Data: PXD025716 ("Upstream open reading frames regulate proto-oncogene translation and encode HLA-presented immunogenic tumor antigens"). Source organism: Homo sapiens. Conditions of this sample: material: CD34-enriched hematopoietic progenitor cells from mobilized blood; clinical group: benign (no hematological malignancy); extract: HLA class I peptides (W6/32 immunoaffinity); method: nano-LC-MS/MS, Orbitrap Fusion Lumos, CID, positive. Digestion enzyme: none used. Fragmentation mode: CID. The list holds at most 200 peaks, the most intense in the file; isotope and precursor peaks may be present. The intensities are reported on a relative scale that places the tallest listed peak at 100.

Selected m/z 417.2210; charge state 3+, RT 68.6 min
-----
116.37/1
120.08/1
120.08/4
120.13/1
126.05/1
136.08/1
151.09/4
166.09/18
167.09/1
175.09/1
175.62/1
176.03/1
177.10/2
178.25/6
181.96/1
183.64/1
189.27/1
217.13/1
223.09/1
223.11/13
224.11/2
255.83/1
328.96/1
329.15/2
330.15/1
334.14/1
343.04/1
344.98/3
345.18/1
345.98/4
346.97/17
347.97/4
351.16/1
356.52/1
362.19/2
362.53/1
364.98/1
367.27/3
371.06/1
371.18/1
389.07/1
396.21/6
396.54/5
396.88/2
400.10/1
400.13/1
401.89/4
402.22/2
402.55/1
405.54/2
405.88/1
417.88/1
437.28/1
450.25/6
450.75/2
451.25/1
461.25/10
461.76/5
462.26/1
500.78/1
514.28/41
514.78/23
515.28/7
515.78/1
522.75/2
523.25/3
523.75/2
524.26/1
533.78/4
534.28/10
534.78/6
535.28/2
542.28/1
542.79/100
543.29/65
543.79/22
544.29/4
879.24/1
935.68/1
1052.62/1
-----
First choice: RTFHFPLQGF, fairly high, 90%
Precursor mass error: +0.6 ppm; Matched intensity: 76%; Bonds covered: 5 of 9; Source protein: RNA exonuclease 5 (REXO5, Q96IC2); Residues: 198-207
Matched peaks: y1 at 166.09, y2 at 223.11, y3 at 351.16, b4 at 542.28, b5^2 at 345.18, b7^2 at 450.25, b8^2 at 514.28, b9^2 at 542.79, y3-NH3 at 334.14, b9-H2O^2 at 533.78, b9-NH3^2 at 534.28, Imm-F at 120.08, y1 13C at 167.09, y2 13C at 224.11, b7^2 13C at 450.75, b7^2 13C2 at 451.25, b8^2 13C at 514.78, b8^2 13C2 at 515.28, b8^2 13C3 at 515.78, b9-NH3^2 13C at 534.78, b9-NH3^2 13C2 at 535.28, b9^2 13C at 543.29, b9^2 13C2 at 543.79, b9^2 13C3 at 544.29